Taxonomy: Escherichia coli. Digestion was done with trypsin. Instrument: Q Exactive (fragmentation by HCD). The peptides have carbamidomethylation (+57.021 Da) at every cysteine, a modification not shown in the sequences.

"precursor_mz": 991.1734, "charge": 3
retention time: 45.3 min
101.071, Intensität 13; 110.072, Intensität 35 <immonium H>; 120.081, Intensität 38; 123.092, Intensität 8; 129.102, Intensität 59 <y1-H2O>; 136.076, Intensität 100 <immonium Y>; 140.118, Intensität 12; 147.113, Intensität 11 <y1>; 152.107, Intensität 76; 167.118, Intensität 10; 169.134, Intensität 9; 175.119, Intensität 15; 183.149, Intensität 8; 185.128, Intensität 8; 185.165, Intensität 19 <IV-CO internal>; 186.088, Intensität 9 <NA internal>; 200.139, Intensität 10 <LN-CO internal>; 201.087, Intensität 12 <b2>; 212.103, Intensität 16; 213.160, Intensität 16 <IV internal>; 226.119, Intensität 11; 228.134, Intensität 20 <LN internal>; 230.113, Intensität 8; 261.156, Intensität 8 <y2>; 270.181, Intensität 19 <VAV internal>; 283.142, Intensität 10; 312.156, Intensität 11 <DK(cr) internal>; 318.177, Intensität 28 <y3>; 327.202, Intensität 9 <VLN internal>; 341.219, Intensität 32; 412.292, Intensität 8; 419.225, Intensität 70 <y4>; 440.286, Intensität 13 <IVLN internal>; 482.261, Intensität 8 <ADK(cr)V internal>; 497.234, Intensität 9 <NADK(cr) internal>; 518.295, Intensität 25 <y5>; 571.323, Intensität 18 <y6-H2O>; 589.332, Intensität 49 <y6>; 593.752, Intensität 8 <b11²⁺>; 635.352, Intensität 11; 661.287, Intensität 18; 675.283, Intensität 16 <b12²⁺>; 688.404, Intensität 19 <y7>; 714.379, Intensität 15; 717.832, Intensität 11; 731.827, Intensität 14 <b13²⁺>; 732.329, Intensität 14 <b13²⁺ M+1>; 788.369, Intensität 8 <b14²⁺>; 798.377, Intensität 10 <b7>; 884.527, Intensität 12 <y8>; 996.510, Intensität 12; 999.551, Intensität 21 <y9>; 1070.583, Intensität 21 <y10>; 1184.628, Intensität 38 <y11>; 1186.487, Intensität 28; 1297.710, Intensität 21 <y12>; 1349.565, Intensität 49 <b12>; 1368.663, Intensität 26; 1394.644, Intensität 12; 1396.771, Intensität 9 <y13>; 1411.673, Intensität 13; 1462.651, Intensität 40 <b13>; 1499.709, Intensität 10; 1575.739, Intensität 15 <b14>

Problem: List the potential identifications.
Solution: AEYTPHVDTGDYIIVLNADK(cr)VAVTGNK [99%]